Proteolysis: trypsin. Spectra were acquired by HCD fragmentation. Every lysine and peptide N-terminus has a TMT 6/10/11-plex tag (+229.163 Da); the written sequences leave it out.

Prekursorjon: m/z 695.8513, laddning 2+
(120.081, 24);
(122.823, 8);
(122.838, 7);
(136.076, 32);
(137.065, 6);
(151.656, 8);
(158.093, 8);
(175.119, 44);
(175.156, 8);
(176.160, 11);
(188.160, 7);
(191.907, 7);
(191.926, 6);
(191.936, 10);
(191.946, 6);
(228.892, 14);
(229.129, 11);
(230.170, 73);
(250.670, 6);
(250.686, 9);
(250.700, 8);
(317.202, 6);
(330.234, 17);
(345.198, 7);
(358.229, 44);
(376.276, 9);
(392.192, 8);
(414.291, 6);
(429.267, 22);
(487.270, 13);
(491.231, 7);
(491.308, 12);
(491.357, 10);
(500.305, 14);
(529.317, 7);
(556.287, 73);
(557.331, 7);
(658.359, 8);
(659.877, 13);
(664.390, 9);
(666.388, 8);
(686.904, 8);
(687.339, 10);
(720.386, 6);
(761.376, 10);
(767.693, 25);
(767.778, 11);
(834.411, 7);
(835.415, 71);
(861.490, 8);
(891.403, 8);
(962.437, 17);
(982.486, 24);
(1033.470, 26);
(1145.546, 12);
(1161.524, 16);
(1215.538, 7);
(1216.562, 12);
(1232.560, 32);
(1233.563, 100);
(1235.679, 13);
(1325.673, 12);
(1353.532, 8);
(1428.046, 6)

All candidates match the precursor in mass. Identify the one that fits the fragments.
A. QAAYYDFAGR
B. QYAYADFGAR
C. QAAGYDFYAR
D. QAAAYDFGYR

C, namely QAAGYDFYAR.

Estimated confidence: firm
Explained peaks:
175.119  y1
556.287  y4
891.403  y7
962.437  y8
1033.470  y9
358.229  b1
429.267  b2
500.305  b3
557.331  b4
720.386  b5
835.415  b6
982.486  b7
1145.546  b8
158.093  y1-NH3
229.129  y2-NH3
392.192  y3-NH3
330.234  a1
687.339  precursor-NH3++
120.081  Imm-F
136.076  Imm-Y
230.170  whole tag